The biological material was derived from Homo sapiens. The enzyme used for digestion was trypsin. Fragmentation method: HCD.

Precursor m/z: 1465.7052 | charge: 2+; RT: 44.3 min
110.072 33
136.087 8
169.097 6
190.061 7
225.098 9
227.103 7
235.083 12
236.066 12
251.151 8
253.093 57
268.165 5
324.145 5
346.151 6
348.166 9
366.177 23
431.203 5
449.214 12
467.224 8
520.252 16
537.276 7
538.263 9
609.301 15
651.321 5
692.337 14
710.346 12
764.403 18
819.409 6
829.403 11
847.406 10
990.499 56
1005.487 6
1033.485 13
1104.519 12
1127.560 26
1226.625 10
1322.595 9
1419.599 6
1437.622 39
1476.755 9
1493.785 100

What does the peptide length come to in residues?
It contains 27 residues.

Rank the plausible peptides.
DHLTAATHWASMDPAVVHPELNGAAYR
Certainty: near certain, 99%

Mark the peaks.
immonium H at 110.072, int PA at 169.097, a2 at 225.098, int PE at 227.103, b2-18 at 235.083, int HL at 251.151, b2 at 253.093, int PAV at 268.165, int HW at 324.145, b3-18 at 348.166, b3 at 366.177, b4-18 at 449.214, b4 at 467.224, b5-18 at 520.252, y5 at 537.276, b5 at 538.263, b6 at 609.301, y6 at 651.321, b7-18 at 692.337, b7 at 710.346, y7 at 764.403, a8 at 819.409, b8 at 847.406, y9 at 990.499, a9 at 1005.487, b9 at 1033.485, b10 at 1104.519, y10 at 1127.560, y11 at 1226.625, b12 at 1322.595, b13-18 at 1419.599, b13 at 1437.622, y14-17 at 1476.755, y14 at 1493.785